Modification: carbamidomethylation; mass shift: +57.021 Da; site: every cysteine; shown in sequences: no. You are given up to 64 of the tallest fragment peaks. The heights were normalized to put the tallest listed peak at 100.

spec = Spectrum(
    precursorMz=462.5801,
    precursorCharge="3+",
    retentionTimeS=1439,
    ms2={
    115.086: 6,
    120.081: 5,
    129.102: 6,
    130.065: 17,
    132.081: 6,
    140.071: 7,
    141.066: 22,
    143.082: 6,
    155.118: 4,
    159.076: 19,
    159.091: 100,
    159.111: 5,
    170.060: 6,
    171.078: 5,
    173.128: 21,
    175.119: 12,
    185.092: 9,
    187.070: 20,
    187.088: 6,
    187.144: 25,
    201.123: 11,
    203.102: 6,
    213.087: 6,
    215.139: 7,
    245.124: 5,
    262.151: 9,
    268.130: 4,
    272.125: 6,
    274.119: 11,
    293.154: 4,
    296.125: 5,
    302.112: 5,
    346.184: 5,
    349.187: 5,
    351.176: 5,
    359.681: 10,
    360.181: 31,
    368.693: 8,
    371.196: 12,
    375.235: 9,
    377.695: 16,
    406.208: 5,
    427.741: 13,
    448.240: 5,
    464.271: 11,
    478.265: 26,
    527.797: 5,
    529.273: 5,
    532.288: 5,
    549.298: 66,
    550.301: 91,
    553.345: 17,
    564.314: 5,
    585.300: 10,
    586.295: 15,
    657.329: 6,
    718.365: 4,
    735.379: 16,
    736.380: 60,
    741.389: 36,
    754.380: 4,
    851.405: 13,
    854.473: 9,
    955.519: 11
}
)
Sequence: ETTVTLGVHDVSK - 99%
Precursor mass error: -1.0 ppm | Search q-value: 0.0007 | Source protein: Mast cell protease 1 (Mcpt1, P09650) | Residues: 70-82 | Organism: Rattus norvegicus | Observed mass: 1384.718 Da
Labelled peaks:
| m/z | ion |
|---|---|
| 741.389 | y7 |
| 478.265 | y9 2+ |
| 427.741 | y8 2+ |
| 371.196 | y7 2+ |
| 955.519 | y9 |
| 585.300 | y5 |
| 854.473 | y8 |
| 129.102 | y1-H2O |
| 203.102 | a2 |
| 213.087 | b2-H2O |
| 527.797 | y10 2+ |
| 448.240 | y4 |
| 293.154 | y5 2+ |

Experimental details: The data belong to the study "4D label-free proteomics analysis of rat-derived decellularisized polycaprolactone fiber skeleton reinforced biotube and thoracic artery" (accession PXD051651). The specimen is from Rattus norvegicus. Sample conditions: material: decellularized polycaprolactone fiber reinforced biotube. Proteolysis: trypsin. Fragmentation was carried out by HCD, with Orbitrap Fusion as the instrument.